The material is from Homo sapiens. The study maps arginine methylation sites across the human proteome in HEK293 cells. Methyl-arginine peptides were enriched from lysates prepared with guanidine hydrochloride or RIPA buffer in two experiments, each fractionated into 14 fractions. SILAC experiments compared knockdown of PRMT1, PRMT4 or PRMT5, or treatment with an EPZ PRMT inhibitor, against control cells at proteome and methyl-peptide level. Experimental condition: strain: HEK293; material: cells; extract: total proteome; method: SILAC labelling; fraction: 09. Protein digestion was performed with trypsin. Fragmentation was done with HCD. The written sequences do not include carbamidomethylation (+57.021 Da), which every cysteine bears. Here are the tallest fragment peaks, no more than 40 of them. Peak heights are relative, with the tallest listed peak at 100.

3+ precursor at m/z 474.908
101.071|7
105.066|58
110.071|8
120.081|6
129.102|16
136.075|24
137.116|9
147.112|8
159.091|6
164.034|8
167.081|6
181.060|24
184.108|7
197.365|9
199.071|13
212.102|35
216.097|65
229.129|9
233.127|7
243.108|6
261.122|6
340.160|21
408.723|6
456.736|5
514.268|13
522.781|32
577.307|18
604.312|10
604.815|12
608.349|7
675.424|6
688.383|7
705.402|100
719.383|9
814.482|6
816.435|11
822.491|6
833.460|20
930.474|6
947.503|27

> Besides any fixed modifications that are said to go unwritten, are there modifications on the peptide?
None.

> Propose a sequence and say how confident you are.
SQYPNQPTRFGK [99%]

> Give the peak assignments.
y6+ = 705.402 | b2+ = 216.097 | internal PN = 212.102 | y9++ = 522.781 | y8+ = 947.503 | imm Y = 136.075 | internal PNQ = 340.160 | y7+ = 833.460 | y1-H2O+ = 129.102 | b2-NH3+ = 199.071 | y9-NH3++ = 514.268 | y10++ isotope = 604.815 | y7-NH3+ = 816.435 | y10++ = 604.312 | y1+ = 147.112 | internal PN-CO = 184.108 | internal YP-CO = 233.127 | y5+ = 608.349 | imm Q = 101.071 | internal NQ = 243.108 | y8-NH3+ = 930.474 | imm F = 120.081 | y7-NH3++ = 408.723 | internal YP = 261.122

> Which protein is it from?
COUP transcription factor 2 (NR2F2, P24468), residues 351 to 362.

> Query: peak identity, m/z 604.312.
The peak at m/z 604.312 comes from y10++, that is, the last 10 residues (YPNQPTRFGK), charge 2+.